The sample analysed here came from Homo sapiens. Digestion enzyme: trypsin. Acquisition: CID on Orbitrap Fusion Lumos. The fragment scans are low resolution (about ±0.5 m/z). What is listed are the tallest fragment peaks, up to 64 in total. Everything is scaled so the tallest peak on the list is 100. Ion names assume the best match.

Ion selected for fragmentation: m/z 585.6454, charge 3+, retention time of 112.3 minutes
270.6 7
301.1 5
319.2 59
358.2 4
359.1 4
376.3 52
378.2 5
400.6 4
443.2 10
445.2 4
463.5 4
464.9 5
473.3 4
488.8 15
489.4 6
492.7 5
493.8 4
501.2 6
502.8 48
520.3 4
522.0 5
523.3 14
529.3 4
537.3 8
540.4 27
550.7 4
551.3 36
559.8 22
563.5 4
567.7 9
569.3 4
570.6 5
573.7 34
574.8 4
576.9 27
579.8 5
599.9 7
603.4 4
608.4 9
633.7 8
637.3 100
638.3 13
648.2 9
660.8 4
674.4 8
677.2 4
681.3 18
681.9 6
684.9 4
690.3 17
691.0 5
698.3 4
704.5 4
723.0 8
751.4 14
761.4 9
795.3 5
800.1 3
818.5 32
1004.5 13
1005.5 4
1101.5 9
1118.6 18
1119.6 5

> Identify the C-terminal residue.
Arginine, symbol R.

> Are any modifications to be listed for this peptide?
Yes. Reportable: a TMT 6/10/11-plex tag on the N-terminus.

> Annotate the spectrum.
443.2 = y4, 540.4 = y5 +P, 270.6 = y5^2, 637.3 = y6 +P, 319.2 = y6^2, 751.4 = y7 +N, 376.3 = y7^2, 674.4 = b4, 761.4 = b5 +S, 818.5 = b6 +G, 1004.5 = b7 +W, 502.8 = b7^2, 1118.6 = b8 +N, 559.8 = b8^2, 608.4 = b9^2 +P, 523.3 = y5-NH3, 1101.5 = b8-NH3, 638.3 = y6+i, 1005.5 = b7+i, 1119.6 = b8+i

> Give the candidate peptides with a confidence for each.
[+229.1629]-VLTMSGWNPPPGNR (confidence 0.99)

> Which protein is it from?
Clustered mitochondria protein homolog (CLUH, O75153), residues 217 to 230.

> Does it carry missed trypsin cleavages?
The peptide contains none.